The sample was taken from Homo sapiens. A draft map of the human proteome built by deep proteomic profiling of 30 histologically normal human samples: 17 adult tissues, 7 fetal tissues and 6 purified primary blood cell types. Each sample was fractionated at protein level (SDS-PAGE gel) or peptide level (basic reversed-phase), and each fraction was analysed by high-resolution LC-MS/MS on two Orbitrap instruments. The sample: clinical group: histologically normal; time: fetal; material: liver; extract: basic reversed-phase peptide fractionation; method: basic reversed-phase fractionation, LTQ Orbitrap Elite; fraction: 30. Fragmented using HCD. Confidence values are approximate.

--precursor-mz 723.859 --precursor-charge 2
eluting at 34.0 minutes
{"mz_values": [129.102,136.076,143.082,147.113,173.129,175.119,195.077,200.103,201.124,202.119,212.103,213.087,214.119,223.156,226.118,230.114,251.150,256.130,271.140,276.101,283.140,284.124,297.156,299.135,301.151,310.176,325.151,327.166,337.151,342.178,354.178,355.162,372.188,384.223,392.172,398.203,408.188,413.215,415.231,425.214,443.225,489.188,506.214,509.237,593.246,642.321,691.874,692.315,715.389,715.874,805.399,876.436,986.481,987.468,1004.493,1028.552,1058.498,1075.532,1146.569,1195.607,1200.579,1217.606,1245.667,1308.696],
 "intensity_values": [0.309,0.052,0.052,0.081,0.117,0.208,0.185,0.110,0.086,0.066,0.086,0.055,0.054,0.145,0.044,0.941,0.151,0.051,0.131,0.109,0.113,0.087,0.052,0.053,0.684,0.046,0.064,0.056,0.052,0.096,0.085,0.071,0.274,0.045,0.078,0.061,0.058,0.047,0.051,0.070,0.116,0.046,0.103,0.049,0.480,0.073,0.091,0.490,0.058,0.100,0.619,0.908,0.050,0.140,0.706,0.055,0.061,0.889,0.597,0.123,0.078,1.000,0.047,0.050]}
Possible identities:
1. TQAAAQALVSNGC[Carbamidomethyl]R, probability 99%
Mods: carbamidomethylation on C13; Calculated monoisotopic mass: 1445.7045 Da; Bond coverage: 11 of 13; Taxon: Homo sapiens; Observed mass: 1445.703 Da
What each peak is: 175.119 [y1], 392.172 [y3], 506.214 [y4], 593.246 [y5], 692.315 [y6], 805.399 [y7], 876.436 [y8], 1004.493 [y9], 1075.532 [y10], 1146.569 [y11], 1217.606 [y12], 230.114 [b2], 301.151 [b3], 372.188 [b4], 443.225 [b5], 642.321 [b7], 489.188 [y4-NH3], 986.481 [y9-H2O], 987.468 [y9-NH3], 1058.498 [y10-NH3], 1200.579 [y12-NH3], 212.103 [b2-H2O], 213.087 [b2-NH3], 283.140 [b3-H2O], 284.124 [b3-NH3], 354.178 [b4-H2O], 355.162 [b4-NH3], 425.214 [b5-H2O], 202.119 [a2], 415.231 [a5], 143.082 [internal AA], 200.103 [internal QA], 214.119 [internal AAA], 271.140 [internal QAA], 342.178 [internal QAAA], 384.223 [internal AQAL]